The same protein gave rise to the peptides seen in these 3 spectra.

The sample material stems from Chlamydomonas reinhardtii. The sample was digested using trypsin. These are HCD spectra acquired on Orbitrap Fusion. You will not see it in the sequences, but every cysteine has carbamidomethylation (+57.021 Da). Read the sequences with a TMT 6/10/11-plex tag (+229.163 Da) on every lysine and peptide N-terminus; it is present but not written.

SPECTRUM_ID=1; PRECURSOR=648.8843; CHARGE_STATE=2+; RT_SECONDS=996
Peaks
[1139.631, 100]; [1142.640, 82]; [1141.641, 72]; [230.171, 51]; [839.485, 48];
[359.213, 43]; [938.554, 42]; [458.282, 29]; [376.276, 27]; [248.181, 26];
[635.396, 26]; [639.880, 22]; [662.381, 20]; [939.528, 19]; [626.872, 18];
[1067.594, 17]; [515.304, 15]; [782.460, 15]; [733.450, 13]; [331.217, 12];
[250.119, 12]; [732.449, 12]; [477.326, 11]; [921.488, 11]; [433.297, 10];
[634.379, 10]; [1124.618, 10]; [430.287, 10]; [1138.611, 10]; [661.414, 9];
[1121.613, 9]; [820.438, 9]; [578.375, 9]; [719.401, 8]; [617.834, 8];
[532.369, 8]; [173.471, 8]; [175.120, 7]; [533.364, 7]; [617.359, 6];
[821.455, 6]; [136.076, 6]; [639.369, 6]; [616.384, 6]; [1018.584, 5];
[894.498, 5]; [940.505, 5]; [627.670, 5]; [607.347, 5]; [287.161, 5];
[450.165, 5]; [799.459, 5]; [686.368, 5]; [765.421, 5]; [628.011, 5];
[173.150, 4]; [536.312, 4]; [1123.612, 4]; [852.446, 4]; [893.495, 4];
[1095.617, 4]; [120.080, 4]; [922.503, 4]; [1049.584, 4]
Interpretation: EVGFGTTK (very high, 99%)
Peak annotations: y1 (376.276) | y2 (477.326) | y3 (578.375) | y4 (635.396) | y5 (782.460) | y6 (839.485) | y7 (938.554) | b1 (359.213) | b2 (458.282) | b3 (515.304) | b4 (662.381) | b5 (719.401) | b6 (820.438) | b7 (921.488) | a1 (331.217) | a2 (430.287) | a4 (634.379) | a7 (893.495) | precursor-H2O(2+) (639.880) | immonium F (120.080) | intact tag (230.171)

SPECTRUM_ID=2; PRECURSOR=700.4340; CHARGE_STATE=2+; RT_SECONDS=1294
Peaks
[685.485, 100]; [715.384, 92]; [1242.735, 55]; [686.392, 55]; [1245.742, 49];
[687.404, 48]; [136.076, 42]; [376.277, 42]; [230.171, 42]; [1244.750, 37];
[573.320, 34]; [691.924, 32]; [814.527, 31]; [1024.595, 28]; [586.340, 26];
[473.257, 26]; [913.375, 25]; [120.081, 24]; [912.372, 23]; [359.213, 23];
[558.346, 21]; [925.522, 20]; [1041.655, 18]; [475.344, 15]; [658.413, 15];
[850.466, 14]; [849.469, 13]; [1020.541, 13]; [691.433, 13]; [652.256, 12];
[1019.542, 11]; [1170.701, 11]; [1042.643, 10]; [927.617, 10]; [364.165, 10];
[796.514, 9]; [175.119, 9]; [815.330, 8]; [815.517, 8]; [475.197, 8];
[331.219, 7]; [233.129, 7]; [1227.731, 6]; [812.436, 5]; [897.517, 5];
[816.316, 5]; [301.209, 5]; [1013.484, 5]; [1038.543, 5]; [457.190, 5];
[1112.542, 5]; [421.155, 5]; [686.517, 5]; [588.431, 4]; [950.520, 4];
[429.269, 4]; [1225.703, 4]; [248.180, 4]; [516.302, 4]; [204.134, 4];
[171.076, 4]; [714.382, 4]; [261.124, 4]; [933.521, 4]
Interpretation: ENIEPLVK (very high, 99%)
Peak annotations: y1 (376.277) | y2 (475.344) | y3 (588.431) | y4 (685.485) | y5 (814.527) | y6 (927.617) | y7 (1041.655) | b1 (359.213) | b2 (473.257) | b3 (586.340) | b4 (715.384) | b5 (812.436) | b6 (925.522) | b7 (1024.595) | y5-H2O (796.514) | a1 (331.219) | a3 (558.346) | precursor-H2O(2+) (691.433) | precursor-NH3(2+) (691.924) | intact tag (230.171)

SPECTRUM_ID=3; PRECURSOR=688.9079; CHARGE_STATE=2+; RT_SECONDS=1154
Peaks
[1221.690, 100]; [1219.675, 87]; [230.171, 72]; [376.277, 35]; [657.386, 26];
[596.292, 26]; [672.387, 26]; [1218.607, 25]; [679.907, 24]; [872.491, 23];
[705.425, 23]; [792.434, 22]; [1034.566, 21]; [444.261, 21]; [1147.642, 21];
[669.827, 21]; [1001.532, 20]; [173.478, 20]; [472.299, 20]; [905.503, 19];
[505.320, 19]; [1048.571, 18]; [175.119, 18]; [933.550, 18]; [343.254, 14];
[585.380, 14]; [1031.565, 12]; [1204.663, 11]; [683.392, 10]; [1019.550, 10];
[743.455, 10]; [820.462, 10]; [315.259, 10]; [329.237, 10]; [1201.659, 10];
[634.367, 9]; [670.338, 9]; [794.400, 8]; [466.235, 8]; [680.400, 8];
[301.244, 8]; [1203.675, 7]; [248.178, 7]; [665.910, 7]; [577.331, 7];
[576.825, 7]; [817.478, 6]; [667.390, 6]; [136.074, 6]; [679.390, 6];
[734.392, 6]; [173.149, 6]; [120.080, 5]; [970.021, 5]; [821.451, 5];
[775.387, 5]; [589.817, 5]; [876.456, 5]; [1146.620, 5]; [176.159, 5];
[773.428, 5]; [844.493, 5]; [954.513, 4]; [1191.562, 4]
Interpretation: VDIDTVEK (high, 95%)
Peak annotations: y1 (376.277) | y2 (505.320) | y4 (705.425) | y5 (820.462) | y6 (933.550) | y7 (1048.571) | b1 (329.237) | b2 (444.261) | b4 (672.387) | b5 (773.428) | b6 (872.491) | b7 (1001.532) | y7-NH3 (1031.565) | a1 (301.244) | a6 (844.493) | precursor-H2O(2+) (679.907) | precursor-NH3(2+) (680.400) | intact tag (230.171)

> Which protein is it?
T-complex protein 1 subunit epsilon (CHLRE_03g156750v5, A8J7J2).

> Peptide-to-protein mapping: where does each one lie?
ENIEPLVK (156-163), VDIDTVEK (262-269), EVGFGTTK (357-364).

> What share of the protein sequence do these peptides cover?
4% of the sequence (24 out of 536 residues).